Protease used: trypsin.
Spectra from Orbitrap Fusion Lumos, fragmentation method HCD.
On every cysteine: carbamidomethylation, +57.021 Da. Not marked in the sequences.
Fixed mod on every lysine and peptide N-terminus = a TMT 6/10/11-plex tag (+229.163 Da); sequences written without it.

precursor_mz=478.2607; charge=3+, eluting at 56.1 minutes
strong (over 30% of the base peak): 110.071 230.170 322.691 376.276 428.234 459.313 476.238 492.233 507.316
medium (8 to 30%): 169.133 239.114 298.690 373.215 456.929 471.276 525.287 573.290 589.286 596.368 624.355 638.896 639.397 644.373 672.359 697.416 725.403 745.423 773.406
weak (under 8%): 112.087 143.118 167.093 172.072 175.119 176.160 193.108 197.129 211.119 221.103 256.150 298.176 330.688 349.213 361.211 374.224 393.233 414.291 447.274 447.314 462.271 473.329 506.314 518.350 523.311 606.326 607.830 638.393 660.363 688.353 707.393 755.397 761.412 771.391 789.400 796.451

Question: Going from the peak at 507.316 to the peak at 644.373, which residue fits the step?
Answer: The two peaks differ by 137.057; this matches histidine (H), residue mass 137.059.

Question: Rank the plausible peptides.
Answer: M(+15.99)DPVTHMK (firm)

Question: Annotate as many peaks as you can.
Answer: y1 376.276, y2 507.316, y3 644.373, y3(2+) 322.691, y4 745.423, y4(2+) 373.215, y6(2+) 471.276, b2 492.233, b3 589.286, b4 688.353, b5 789.400, y6-H2O(2+) 462.271, b2-CH4SO 428.234, b3-CH4SO 525.287, b4-CH4SO 624.355, b5-CH4SO 725.403, b5-H2O 771.391, a1 349.213, a4 660.363, a5 761.412, precursor-CH4SO(3+) 456.929, int(PV-CO) 169.133, int(PV) 197.129, int(TH-CO) 211.119, int(TH-H2O) 221.103, int(TH) 239.114, int(PVT) 298.176, Imm-H 110.071, intact tag 230.170

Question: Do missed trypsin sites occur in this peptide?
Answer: No missed sites.

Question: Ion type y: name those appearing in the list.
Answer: y1, y2, y3, y4 and y6.

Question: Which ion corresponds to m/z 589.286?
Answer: That's b3 at m/z 589.286, in other words the first 3 residues (MDP), charge 1+.

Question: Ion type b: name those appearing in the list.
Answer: b2, b3, b4 and b5.